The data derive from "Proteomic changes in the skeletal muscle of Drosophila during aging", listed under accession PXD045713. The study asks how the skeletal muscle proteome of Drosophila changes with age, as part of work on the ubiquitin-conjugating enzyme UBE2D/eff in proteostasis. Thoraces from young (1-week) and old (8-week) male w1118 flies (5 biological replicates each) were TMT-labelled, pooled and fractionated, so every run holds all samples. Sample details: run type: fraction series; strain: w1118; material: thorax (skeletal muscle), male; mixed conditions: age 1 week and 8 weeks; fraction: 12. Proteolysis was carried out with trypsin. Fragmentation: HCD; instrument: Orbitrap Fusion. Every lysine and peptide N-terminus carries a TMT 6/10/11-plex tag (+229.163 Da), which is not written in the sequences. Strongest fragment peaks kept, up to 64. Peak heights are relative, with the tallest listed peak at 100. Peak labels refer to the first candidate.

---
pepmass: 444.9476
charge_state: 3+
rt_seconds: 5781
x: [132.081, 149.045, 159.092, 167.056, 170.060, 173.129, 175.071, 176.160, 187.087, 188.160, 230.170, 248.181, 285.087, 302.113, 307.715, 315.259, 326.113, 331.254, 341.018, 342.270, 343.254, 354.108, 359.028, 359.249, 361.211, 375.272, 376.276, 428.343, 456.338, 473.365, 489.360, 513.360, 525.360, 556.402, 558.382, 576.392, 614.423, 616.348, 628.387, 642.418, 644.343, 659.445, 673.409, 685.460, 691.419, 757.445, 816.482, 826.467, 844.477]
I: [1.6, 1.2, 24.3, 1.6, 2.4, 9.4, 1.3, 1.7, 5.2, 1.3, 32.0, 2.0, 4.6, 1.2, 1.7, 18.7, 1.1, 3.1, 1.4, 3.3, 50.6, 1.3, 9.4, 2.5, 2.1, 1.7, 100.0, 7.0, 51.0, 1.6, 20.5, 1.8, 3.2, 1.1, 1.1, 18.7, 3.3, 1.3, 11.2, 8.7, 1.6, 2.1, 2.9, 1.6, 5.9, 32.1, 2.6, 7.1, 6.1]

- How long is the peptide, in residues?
  It has 7 residues.

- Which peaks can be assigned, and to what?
  376.276	y1 +K
489.360	y2 +I
576.392	y3 +S
691.419	y4 +D
343.254	b1 +I
456.338	b2 +I
642.418	b3 +W
757.445	b4 +D
844.477	b5 +S
359.249	y1-NH3
558.382	y3-H2O
673.409	y4-H2O
826.467	b5-H2O
315.259	a1
428.343	a2
614.423	a3
816.482	a5
302.113	WD internal
159.092	imm(W)
230.170	cleaved tag

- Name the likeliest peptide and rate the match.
  IIWDSIK (0.99)

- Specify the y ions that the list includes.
  y1, y2, y3 and y4.

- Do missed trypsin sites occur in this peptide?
  No.